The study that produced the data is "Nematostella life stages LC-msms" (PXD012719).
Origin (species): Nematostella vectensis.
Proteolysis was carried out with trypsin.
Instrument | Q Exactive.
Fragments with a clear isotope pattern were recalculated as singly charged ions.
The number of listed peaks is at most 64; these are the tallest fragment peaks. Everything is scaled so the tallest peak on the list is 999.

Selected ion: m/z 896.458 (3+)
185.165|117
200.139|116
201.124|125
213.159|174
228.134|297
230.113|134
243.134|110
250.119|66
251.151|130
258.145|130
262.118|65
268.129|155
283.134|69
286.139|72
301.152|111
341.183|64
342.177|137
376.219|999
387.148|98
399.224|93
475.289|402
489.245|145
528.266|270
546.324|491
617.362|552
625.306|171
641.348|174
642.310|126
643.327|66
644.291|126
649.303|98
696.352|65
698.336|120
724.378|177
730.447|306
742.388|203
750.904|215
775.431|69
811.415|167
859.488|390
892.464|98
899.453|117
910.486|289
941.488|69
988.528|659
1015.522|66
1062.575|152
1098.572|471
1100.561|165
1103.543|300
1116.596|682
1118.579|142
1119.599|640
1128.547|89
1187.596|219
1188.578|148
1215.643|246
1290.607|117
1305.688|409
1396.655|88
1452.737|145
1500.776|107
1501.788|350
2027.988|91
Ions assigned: 376.219 -> y3 | 475.289 -> y4 | 546.324 -> y5 | 617.362 -> y6 | 730.447 -> y7 | 859.488 -> y8 | 988.528 -> y9 | 1116.596 -> y10 | 1215.643 -> y11 | 1500.776 -> y14 | 750.904 -> y14^2 | 213.159 -> b2 | 528.266 -> b5 | 641.348 -> b6 | 742.388 -> b7 | 1015.522 -> b10 | 1187.596 -> b12 | 258.145 -> y2-NH3 | 1098.572 -> y10-H2O | 724.378 -> b7-H2O | 811.415 -> b8-H2O | 910.486 -> b9-H2O | 185.165 -> a2 | 200.139 -> int(VQ-CO) | 201.124 -> int(TV) | 228.134 -> int(VQ) | 230.113 -> int(TQ) | 243.134 -> int(LE) | 268.129 -> int(PST-H2O) | 286.139 -> int(PST) | 387.148 -> int(QEE) | 642.310 -> int(PSTVQE)
Ranking:
  VLEDALTSVSGDPSTVQEELAAVTQK (prob. 0.99)
Mods: none; Elemental formula: C114H191N29O45; Calculated mass: 2686.3549 Da; Matched intensity: 65%; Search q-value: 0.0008; Protein: Uncharacterized protein (NEMVEDRAFT_v1g221291, A7T2A8); Protein positions: 349-374; Taxon: Nematostella vectensis; Measured neutral mass: 2686.352 Da